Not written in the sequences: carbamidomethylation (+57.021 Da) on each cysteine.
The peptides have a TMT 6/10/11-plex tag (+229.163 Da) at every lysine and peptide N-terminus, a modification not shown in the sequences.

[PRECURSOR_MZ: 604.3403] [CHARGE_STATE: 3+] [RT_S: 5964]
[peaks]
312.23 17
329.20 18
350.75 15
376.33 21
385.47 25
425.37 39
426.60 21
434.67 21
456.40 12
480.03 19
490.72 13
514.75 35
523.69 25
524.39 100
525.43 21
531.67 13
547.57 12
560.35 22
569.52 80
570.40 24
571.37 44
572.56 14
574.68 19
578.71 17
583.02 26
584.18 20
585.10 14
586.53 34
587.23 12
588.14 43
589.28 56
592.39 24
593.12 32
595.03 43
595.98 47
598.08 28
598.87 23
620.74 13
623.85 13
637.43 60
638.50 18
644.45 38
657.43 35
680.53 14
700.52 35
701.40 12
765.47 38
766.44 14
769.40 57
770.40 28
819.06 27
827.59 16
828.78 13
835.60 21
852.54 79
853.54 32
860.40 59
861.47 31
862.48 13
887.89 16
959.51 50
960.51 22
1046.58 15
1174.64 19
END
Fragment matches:
  312.23 y2 +HR
  425.37 y3 +L
  524.39 y4 +V
  637.43 y5 +I
  765.47 y6 +Q
  852.54 y7 +S
  620.74 y10^2 +ECV
  456.40 b2 +LI
  571.37 b3 +D
  700.52 b4 +E
  860.40 b5 +C
  959.51 b6 +V
  1046.58 b7 +S
  1174.64 b8 +Q
  588.14 b8^2
  644.45 b9^2 +I
  819.06 b12^2 +VLH
  514.75 b7-18^2
  525.43 y4 iso1
  572.56 b3 iso1
  638.50 y5 iso1
  701.40 b4 iso1
  766.44 y6 iso1
  853.54 y7 iso1
  861.47 b5 iso1
  960.51 b6 iso1
Peptide candidates:
1. LIDECVSQIVLHR (99%)
PTMs: only the fixed ones | Chemical formula: C76[13C]4H136N21[15N]O23S | Calculated mass: 1809.9974 Da | Cleavages seen: 11 of 12 | Precursor neutral mass: 1809.999 Da

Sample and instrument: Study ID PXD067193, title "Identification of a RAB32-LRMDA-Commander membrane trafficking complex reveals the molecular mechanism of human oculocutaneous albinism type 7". The sample comes from Homo sapiens. Proteins were subjected to digestion with trypsin. Acquired with CID fragmentation. Fragment tolerance: 0.5 m/z.